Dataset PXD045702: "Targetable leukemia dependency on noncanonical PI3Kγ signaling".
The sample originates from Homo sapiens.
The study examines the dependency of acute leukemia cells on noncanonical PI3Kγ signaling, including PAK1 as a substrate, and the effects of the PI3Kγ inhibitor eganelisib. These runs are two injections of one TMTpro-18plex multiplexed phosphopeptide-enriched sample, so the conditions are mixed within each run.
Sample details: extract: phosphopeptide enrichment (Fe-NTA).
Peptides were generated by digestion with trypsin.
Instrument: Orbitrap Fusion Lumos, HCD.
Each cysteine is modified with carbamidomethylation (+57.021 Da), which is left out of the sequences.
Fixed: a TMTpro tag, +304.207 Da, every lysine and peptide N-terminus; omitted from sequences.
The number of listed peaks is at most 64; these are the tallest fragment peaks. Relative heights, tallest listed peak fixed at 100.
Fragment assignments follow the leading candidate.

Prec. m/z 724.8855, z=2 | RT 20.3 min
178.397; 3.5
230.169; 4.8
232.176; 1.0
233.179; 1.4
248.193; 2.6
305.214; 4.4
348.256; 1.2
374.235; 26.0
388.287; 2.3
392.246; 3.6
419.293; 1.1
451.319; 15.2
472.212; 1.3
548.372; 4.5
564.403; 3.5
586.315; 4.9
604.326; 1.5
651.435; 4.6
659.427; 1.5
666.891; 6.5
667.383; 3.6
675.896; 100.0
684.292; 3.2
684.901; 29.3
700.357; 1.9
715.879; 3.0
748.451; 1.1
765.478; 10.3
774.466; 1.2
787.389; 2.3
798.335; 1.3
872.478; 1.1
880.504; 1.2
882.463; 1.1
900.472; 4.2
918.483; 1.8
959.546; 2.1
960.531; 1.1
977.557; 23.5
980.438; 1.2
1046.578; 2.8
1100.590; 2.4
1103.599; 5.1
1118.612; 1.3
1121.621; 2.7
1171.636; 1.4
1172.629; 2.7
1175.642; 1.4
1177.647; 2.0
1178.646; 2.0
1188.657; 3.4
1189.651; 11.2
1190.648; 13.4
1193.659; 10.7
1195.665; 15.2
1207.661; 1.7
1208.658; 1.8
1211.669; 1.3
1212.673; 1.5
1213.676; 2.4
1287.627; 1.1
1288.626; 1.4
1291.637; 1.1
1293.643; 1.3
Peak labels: intact tag (305.214), y4-H2O++ (374.235), y1+ (451.319), b1+ (472.212), y2+ (564.403), b3-H3PO4+ (586.315), y3+ (651.435), parent-H3PO4++ (675.896), b3+ (684.292), b4-H3PO4+ (700.357), parent-H2O++ (715.879), y4-NH3+ (748.451), y4+ (765.478), b5-H3PO4+ (787.389), b4+ (798.335), y5+ (880.504), b6-H3PO4+ (900.472), y6-H2O+ (959.546), y6-NH3+ (960.531), y6+ (977.557), b6-H2O+ (980.438)
Top hit: S(ph)PDNSIK
Reliability: 99%
Mods: phosphorylation on S1; Precursor mass error: -0.3 ppm; Share of listed intensity explained: 57%; Backbone bonds with an ion: 6 of 6; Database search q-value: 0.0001; Protein match: REST corepressor 1 (RCOR1, Q9UKL0); Species: Homo sapiens